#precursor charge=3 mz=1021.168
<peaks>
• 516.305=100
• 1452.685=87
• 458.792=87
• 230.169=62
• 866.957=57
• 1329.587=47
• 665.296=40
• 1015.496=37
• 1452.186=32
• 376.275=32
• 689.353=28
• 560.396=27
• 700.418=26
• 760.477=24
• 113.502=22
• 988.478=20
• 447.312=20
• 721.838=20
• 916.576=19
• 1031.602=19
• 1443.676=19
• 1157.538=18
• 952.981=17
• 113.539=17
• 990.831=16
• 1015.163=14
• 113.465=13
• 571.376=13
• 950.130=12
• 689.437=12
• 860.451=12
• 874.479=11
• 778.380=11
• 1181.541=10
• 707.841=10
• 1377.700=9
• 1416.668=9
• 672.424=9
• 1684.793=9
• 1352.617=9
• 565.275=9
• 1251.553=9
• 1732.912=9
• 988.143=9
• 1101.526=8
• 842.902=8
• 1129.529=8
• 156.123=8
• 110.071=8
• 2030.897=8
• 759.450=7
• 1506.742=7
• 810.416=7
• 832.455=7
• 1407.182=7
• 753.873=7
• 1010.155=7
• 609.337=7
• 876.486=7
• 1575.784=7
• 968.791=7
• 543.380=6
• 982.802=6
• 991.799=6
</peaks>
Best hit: VNK(tmt)EC(cam)C(cam)HGDLLEC(cam)ADDRAELAK(tmt) (confidence 99%)
Calculated mass: 3060.4833 Da | Protein: Albumin (Alb, P07724) | Precursor neutral mass: 3060.482 Da
Fragment ions:
m/z 376.28: y1 +K(tmt)
m/z 447.31: y2 +A
m/z 560.40: y3 +L
m/z 689.44: y4 +E
m/z 760.48: y5 +A
m/z 916.58: y6 +R
m/z 458.79: y6++
m/z 1031.60: y7 +D
m/z 516.31: y7++
m/z 609.34: y9++ +AD
m/z 1377.70: y10 +C(cam)
m/z 689.35: y10++
m/z 1506.74: y11 +E
m/z 753.87: y11++
m/z 810.42: y12++ +L
m/z 1732.91: y13 +L
m/z 866.96: y13++
m/z 952.98: y15++ +GD
m/z 1101.53: y17++ +C(cam)H
m/z 1181.54: y18++ +C(cam)
m/z 950.13: y20+++ +K(tmt)E
m/z 988.14: y21+++ +N
m/z 571.38: b3 +VNK(tmt)
m/z 700.42: b4 +E
m/z 860.45: b5 +C(cam)
m/z 1157.54: b7 +C(cam)H
m/z 1329.59: b9 +GD
m/z 665.30: b9++
m/z 721.84: b10++ +L
m/z 778.38: b11++ +L
m/z 1684.79: b12 +E
m/z 842.90: b12++
m/z 2030.90: b15 +C(cam)AD
m/z 1251.55: b19++
m/z 543.38: a3
m/z 672.42: a4
m/z 832.46: a5
m/z 1015.16: p-H2O+++
m/z 1015.50: p-NH3+++
m/z 110.07: immonium H
m/z 230.17: cleaved tag
m/z 988.48: y21+++ iso1

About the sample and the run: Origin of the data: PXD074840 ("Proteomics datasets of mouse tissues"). Species of origin: Mus musculus. Tissue lysis in RIPA, acetone precipitation, trypsin digestion, TMT11plex labelling, ZIC-HILIC glycopeptide enrichment; Vanquish Neo nanoLC, Orbitrap Exploris 240, DDA stepped HCD. The sample: strain: C57BL/6N; sex: male and female mixed in TMT set. Proteolytic enzyme: trypsin. Setup: Orbitrap Exploris 240, HCD.